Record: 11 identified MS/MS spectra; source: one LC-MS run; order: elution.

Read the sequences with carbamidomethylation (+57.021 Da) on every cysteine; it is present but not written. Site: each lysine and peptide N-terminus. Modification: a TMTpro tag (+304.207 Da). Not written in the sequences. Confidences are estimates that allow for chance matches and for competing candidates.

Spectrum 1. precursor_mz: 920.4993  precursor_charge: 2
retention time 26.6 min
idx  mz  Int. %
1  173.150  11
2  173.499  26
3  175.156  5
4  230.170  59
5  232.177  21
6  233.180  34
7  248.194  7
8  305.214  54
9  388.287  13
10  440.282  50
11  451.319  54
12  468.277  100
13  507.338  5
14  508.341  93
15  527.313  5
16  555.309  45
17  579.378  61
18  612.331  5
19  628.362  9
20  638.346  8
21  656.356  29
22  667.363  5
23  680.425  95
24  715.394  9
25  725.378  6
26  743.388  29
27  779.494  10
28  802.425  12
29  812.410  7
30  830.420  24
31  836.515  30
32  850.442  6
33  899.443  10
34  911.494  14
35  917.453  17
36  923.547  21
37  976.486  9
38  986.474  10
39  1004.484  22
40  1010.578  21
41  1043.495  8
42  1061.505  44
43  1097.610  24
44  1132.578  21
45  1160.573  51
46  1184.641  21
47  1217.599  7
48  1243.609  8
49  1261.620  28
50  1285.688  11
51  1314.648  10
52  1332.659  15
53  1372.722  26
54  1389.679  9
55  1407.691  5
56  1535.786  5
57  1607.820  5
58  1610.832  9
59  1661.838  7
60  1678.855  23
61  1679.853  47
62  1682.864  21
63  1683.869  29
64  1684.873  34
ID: YSTSSSSGVTAGK
How sure: 99%
Cleavages seen: 12 of 12 | Taxon: Rattus norvegicus
Matched peaks:
mz,ion
305.214,tag ion
440.282,a1
451.319,y1
468.277,b1
508.341,y2
527.313,a2
555.309,b2
579.378,y3
628.362,a3
638.346,b3-H2O
656.356,b3
680.425,y4
715.394,a4
725.378,b4-H2O
743.388,b4
779.494,y5
802.425,a5
812.410,b5-H2O
830.420,b5
836.515,y6
899.443,b6-H2O
911.494,p-H2O++
917.453,b6
923.547,y7
976.486,a7
986.474,b7-H2O
1004.484,b7
1010.578,y8
1043.495,b8-H2O
1061.505,b8
1097.610,y9
1132.578,a9
1160.573,b9
1184.641,y10
1243.609,b10-H2O
1261.620,b10
1285.688,y11
1314.648,b11-H2O
1332.659,b11
1372.722,y12
1389.679,b12

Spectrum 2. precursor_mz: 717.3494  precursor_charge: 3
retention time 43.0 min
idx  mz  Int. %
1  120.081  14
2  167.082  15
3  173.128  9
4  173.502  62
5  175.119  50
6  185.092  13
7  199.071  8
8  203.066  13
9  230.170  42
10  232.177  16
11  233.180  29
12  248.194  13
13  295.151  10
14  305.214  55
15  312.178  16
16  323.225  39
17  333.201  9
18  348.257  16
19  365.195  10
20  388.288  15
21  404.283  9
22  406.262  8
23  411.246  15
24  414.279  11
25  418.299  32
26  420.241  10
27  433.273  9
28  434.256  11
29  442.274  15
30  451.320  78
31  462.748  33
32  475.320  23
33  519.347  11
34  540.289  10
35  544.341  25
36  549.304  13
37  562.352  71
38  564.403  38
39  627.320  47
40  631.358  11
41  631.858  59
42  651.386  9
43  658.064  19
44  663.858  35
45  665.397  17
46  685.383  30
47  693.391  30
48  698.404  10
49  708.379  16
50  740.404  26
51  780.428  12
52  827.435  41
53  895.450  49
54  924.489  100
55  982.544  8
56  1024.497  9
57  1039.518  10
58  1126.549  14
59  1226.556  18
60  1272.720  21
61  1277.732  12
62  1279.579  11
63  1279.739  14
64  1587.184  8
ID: IGSMSDESDPSLSEVHR
How sure: 99%
Cleavages seen: 16 of 16 | Taxon: Rattus norvegicus
Matched peaks:
mz,ion
167.082,int. PS-H2O
175.119,y1
185.092,int. PS
203.066,int. SD
295.151,y2-NH3
305.214,tag ion
312.178,y2
411.246,y3
418.299,b1
462.748,y8++
475.320,b2
540.289,y4
544.341,b3-H2O
562.352,b3
627.320,y5
665.397,a4
693.391,b4
740.404,y6
780.428,b5
827.435,y7
895.450,b6
924.489,y8
1024.497,b7
1039.518,y9
1126.549,y10
1226.556,b9

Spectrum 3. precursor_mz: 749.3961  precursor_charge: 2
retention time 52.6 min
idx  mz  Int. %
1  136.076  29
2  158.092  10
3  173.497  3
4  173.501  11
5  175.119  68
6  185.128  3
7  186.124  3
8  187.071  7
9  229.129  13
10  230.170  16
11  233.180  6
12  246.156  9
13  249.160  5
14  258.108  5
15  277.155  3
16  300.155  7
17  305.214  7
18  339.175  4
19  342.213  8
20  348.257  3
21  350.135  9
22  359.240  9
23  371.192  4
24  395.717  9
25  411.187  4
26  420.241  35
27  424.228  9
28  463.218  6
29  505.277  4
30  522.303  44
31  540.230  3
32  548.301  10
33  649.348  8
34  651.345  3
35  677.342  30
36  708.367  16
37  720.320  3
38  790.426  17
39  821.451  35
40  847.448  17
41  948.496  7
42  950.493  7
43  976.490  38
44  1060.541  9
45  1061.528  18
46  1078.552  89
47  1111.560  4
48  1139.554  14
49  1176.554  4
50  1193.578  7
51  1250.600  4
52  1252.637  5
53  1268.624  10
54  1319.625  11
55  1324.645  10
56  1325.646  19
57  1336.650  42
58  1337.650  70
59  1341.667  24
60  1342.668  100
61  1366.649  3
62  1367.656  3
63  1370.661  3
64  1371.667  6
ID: DQELGEYLAR
How sure: 99%
Cleavages seen: 9 of 9 | Taxon: Rattus norvegicus
Matched peaks:
mz,ion
136.076,Imm-Y
158.092,y1-NH3
175.119,y1
185.128,int. LA
187.071,int. GE
229.129,y2-NH3
246.156,y2
249.160,int. YL-CO
258.108,int. QE
277.155,int. YL
300.155,int. ELG
305.214,tag ion
342.213,y3-NH3
350.135,int. GEY
359.240,y3
371.192,int. QEL
420.241,b1
463.218,int. LGEY
505.277,y4-NH3
522.303,y4
548.301,b2
649.348,a3
651.345,y5
677.342,b3
708.367,y6
790.426,b4
821.451,y7
847.448,b5
948.496,a6
950.493,y8
976.490,b6
1060.541,y9-H2O
1061.528,y9-NH3
1078.552,y9
1111.560,a7
1139.554,b7
1252.637,b8

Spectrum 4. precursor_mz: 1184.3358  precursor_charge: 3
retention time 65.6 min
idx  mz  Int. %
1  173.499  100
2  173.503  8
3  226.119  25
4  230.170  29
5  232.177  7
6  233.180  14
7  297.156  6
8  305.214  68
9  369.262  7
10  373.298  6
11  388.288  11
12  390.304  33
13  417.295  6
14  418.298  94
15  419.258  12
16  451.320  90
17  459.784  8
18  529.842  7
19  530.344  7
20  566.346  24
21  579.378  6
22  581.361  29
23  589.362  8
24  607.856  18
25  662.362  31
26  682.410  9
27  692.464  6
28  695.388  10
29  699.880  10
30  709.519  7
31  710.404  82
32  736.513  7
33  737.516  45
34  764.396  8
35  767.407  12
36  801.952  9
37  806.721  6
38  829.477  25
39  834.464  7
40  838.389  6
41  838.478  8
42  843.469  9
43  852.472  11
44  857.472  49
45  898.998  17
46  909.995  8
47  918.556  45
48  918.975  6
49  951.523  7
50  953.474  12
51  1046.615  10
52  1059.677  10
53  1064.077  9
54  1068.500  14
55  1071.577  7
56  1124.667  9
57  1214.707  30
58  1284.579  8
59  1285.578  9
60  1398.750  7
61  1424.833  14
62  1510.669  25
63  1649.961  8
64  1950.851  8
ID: KPGPAPSEETTPTPQPLPAGAPELQK
How sure: 90%
Cleavages seen: 12 of 25
Matched peaks:
mz,ion
226.119,int. GPA
297.156,int. PAGA
305.214,tag ion
369.262,b1++
451.320,y1
459.784,y5++
530.344,b5++
579.378,y2
607.856,y9++
692.464,y3
709.519,a1
737.516,b1
801.952,b10++
843.469,b11-H2O++
852.472,b11++
918.556,y5
951.523,b13++
1046.615,y7
1059.677,b5
1064.077,b15++
1214.707,y9
1398.750,y25-H2O++
1424.833,y11
1649.961,y13

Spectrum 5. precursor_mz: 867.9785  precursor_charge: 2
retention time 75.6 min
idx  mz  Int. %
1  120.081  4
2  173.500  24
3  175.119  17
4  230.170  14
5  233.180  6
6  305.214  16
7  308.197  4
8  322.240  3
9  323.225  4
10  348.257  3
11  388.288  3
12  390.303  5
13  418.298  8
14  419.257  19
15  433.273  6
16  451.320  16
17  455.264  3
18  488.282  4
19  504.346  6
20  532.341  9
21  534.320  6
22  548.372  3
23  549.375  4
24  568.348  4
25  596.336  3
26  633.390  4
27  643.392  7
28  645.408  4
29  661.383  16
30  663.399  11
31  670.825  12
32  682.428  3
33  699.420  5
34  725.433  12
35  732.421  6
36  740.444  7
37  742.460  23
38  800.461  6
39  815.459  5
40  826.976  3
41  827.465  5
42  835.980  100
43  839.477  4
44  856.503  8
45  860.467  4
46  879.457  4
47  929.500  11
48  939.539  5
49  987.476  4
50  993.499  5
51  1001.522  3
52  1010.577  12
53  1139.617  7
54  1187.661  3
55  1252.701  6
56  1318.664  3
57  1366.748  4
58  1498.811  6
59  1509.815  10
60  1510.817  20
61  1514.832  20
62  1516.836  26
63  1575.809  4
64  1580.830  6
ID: NLEAM[+15.9949]NPPLFLR
How sure: 99%
Cleavages seen: 8 of 11 | Taxon: Rattus norvegicus
Matched peaks:
mz,ion
120.081,Imm-F
175.119,y1
305.214,tag ion
308.197,int. PPL
419.257,b1
455.264,int. PPLF
504.346,a2
532.341,b2
568.348,int. PPLFL
633.390,a3
645.408,y5
661.383,b3
725.433,y6-NH3
732.421,b4
742.460,y6
815.459,b5-CH4SO
835.980,p-CH4SO++
839.477,y7-NH3
856.503,y7
879.457,b5
929.500,b6-CH4SO
939.539,y8-CH4SO
993.499,b6
1010.577,y9-CH4SO
1139.617,y10-CH4SO
1252.701,y11-CH4SO

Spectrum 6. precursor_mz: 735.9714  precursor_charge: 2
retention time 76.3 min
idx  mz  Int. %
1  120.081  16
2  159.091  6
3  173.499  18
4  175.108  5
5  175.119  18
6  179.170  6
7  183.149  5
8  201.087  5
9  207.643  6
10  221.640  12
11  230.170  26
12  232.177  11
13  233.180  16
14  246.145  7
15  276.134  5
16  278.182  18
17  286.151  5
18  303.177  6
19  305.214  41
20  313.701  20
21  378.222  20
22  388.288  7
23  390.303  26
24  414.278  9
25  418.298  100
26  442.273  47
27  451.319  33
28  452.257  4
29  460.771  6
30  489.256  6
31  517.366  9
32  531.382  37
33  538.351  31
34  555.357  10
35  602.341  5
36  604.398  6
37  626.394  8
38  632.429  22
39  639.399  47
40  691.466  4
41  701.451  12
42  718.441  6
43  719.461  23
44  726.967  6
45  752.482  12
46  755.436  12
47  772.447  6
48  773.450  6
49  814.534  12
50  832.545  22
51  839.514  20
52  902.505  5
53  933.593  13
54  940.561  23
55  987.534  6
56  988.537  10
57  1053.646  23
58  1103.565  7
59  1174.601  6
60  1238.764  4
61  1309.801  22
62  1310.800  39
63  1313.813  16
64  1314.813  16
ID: LLTSITSK
How sure: 99%
Cleavages seen: 7 of 7
Matched peaks:
mz,ion
305.214,tag ion
390.303,a1
418.298,b1
451.319,y1
531.382,b2
538.351,y2
632.429,b3
639.399,y3
691.466,a4
701.451,b4-H2O
719.461,b4
726.967,p-H2O++
752.482,y4
814.534,b5-H2O
832.545,b5
839.514,y5
933.593,b6
940.561,y6
1053.646,y7

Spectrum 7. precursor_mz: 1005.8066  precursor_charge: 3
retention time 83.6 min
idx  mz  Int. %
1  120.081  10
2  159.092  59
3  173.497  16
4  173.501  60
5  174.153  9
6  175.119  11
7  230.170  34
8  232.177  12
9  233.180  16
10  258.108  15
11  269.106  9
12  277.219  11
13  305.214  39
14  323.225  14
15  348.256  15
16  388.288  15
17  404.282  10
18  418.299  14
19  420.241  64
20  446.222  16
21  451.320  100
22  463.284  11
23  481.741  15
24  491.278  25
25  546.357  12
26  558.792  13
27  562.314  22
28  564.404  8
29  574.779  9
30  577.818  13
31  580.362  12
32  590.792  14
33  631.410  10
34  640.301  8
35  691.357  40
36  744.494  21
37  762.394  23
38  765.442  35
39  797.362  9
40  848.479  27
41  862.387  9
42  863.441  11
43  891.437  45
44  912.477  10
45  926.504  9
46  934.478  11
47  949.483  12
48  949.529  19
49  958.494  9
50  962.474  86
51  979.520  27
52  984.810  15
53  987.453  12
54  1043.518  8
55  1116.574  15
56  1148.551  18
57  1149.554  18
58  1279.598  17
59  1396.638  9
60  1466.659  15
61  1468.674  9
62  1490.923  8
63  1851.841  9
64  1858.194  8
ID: DAAEAEAWMGEQELHMM[+15.9949]GQEK
How sure: 95%
Cleavages seen: 15 of 20 | Taxon: Rattus norvegicus
Matched peaks:
mz,ion
159.092,Imm-W
258.108,int. EQ
269.106,int. HM
305.214,tag ion
420.241,b1
451.320,y1
463.284,a2
491.278,b2
558.792,y7-CH4SO++
562.314,b3
580.362,y2
590.792,y7++
691.357,b4
762.394,b5
765.442,y4
848.479,y5-CH4SO
863.441,a6
891.437,b6
912.477,y5
934.478,a7
962.474,b7
979.520,y6-CH4SO
1043.518,y6
1116.574,y7-CH4SO
1148.551,b8
1149.554,b8 13C
1279.598,b9

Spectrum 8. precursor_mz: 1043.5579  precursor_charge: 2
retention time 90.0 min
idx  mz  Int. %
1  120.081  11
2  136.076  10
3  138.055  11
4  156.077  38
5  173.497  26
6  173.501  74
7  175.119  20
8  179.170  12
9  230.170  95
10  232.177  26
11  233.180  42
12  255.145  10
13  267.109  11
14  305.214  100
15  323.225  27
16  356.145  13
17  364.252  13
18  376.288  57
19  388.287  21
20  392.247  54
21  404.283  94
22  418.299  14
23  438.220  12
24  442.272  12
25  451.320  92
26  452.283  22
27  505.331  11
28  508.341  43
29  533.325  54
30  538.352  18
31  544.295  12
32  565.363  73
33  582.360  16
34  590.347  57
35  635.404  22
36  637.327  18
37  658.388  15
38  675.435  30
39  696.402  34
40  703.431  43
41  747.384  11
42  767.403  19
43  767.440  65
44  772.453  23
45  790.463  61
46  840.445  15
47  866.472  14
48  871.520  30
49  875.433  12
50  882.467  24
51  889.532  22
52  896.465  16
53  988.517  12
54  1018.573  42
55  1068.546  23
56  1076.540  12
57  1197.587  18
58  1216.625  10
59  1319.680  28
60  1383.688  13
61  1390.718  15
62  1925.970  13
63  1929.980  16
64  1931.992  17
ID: VEGLSVEWDAMGGK
How sure: 99%
Cleavages seen: 13 of 13 | Taxon: Rattus norvegicus
Matched peaks:
mz,ion
305.214,tag ion
376.288,a1
404.283,b1
451.320,y1
505.331,a2
508.341,y2
533.325,b2
565.363,y3
590.347,b3
675.435,a4
696.402,y4
703.431,b4
767.440,y5
772.453,b5-H2O
790.463,b5
871.520,b6-H2O
882.467,y6
889.532,b6
1018.573,b7
1068.546,y7
1197.587,y8
1319.680,b9
1383.688,y10
1390.718,b10

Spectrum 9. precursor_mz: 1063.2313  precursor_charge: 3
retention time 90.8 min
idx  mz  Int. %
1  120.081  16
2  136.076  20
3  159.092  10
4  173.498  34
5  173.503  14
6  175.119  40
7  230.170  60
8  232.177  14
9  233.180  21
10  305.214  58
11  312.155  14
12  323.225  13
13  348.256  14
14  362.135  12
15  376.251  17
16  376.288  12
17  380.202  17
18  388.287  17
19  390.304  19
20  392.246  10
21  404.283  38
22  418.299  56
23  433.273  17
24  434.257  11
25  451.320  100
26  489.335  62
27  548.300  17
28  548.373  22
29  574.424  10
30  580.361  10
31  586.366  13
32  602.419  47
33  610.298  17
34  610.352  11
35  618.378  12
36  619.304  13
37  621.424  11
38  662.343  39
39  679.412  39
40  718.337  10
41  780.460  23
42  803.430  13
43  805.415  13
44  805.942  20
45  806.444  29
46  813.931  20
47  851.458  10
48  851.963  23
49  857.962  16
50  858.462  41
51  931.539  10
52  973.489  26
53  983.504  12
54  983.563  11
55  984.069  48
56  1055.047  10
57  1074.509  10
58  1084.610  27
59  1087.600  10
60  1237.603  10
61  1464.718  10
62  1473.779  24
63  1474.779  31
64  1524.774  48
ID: NENPVDYTVQIPPSTTYAITPMK
How sure: 90%
Cleavages seen: 10 of 22 | Taxon: Rattus norvegicus
Matched peaks:
mz,ion
136.076,Imm-Y
305.214,tag ion
312.155,int. PVD
451.320,y1
548.300,b2
662.343,b3
679.412,y3
780.460,y4
805.942,y12++
806.444,y12++ 13C
858.462,b5
973.489,b6
1237.603,b8
1464.718,b10

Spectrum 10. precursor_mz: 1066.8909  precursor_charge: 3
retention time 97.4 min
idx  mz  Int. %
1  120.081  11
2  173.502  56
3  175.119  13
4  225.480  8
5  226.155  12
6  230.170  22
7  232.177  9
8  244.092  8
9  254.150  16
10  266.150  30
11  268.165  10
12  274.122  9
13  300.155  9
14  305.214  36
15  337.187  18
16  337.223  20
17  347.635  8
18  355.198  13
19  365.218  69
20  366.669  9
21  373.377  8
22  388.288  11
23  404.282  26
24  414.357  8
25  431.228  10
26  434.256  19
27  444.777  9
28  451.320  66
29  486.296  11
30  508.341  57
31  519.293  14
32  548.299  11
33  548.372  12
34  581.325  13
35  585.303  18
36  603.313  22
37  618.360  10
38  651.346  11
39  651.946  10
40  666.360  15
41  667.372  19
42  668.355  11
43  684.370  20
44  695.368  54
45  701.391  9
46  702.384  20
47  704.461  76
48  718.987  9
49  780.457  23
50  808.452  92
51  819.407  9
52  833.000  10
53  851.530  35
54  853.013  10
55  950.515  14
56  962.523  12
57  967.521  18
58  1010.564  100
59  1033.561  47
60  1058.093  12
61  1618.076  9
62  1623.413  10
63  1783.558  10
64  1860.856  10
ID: ENFLPGAPDNCLESSLAEVFPVGK
How sure: 90%
Cleavages seen: 10 of 23 | Taxon: Rattus norvegicus
Matched peaks:
mz,ion
120.081,Imm-F
254.150,int. PVG
268.165,int. LPG
300.155,int. AEV
305.214,tag ion
434.256,b1
451.320,y1
508.341,y2
548.299,b2
667.372,a3
695.368,b3
704.461,y4
780.457,a4
808.452,b4
851.530,y5
962.523,b6
1033.561,b7

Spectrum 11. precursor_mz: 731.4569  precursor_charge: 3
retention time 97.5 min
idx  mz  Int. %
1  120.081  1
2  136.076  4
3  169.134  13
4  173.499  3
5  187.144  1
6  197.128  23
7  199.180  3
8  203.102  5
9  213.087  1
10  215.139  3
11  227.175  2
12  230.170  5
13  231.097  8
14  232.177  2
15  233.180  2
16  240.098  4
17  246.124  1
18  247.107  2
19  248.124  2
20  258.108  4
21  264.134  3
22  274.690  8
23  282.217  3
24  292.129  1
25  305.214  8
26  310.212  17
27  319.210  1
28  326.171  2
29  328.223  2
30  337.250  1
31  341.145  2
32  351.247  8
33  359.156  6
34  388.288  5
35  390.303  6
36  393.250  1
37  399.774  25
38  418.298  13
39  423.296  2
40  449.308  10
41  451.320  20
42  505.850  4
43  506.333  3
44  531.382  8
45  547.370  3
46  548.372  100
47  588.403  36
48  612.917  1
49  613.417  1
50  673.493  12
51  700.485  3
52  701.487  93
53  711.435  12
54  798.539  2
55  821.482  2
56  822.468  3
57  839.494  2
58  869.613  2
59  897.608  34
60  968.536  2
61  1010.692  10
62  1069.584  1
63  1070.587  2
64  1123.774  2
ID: ILGIPVIITEQYPK
How sure: 99%
Cleavages seen: 13 of 13
Matched peaks:
mz,ion
136.076,Imm-Y
169.134,int. PV-CO
187.144,int. IT-CO
197.128,int. PV
199.180,int. II-CO
203.102,int. TE-CO
213.087,int. TE-H2O
215.139,int. IT
227.175,int. II
231.097,int. TE
240.098,int. EQ-H2O
258.108,int. EQ
264.134,int. QY-CO
274.690,y2++
292.129,int. QY
305.214,tag ion
310.212,int. IPV
328.223,int. IIT
341.145,int. TEQ-H2O
359.156,int. TEQ
390.303,a1
418.298,b1
423.296,int. IPVI
451.320,y1
531.382,b2
548.372,y2
588.403,b3
673.493,a4
701.487,b4
711.435,y3
798.539,b5
821.482,y4-H2O
822.468,y4-NH3
839.494,y4
869.613,a6
897.608,b6
968.536,y5
1010.692,b7
1069.584,y6
1123.774,b8

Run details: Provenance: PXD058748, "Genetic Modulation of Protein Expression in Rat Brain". Organism: Rattus norvegicus. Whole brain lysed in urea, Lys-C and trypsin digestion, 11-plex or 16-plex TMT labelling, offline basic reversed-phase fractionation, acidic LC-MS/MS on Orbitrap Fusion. Sample conditions: material: whole brain. For digestion, trypsin was used. Spectra were acquired by HCD fragmentation; the instrument was Orbitrap Fusion.